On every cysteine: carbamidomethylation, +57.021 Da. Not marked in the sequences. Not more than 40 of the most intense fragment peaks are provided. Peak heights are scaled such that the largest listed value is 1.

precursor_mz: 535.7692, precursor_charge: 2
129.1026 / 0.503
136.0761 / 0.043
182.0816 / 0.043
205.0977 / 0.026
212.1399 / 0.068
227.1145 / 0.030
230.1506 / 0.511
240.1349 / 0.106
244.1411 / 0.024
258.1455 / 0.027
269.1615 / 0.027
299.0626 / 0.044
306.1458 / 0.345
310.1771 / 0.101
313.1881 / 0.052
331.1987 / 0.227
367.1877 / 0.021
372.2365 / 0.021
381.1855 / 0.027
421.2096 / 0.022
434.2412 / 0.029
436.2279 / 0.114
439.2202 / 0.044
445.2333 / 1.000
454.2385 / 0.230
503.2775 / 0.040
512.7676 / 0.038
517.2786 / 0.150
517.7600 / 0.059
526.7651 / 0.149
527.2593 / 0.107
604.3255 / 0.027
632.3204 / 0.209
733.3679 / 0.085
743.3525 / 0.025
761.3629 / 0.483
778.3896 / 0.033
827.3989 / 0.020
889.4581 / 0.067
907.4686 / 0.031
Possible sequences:
1. SRKMEEKY 0.99
Mods: none | Calculated mass: 1069.5226 Da | Intensity explained: 64% | Bond coverage: 6 of 7 | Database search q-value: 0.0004 | Protein: Glypican-3 (GPC3, P51654) | Location: 74-81 | Neutral mass: 1069.524 Da | Order not fixed by the main ion series: S1-R2
Fragment matches: Imm-Y = 136.0761, y1 = 182.0816, b2-NH3 = 227.1145, EK-CO internal = 230.1506, EK-H2O internal = 240.1349, b2 = 244.1411, EK internal = 258.1455, y2 = 310.1771, b3 = 372.2365, b6(2+) = 381.1855, y3-H2O = 421.2096, b7-H2O(2+) = 436.2279, y3 = 439.2202, b7(2+) = 445.2333, b4 = 503.2775, precursor-H2O(2+) = 526.7651, precursor-NH3(2+) = 527.2593, a5 = 604.3255, b5 = 632.3204, a6 = 733.3679, b6-H2O = 743.3525, b6 = 761.3629, y6 = 827.3989, b7 = 889.4581

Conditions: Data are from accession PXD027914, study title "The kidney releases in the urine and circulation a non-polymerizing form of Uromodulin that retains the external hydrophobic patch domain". The biological source of the sample is Homo sapiens. The proteins underwent chymotrypsin digestion. Fragment ions were generated by HCD.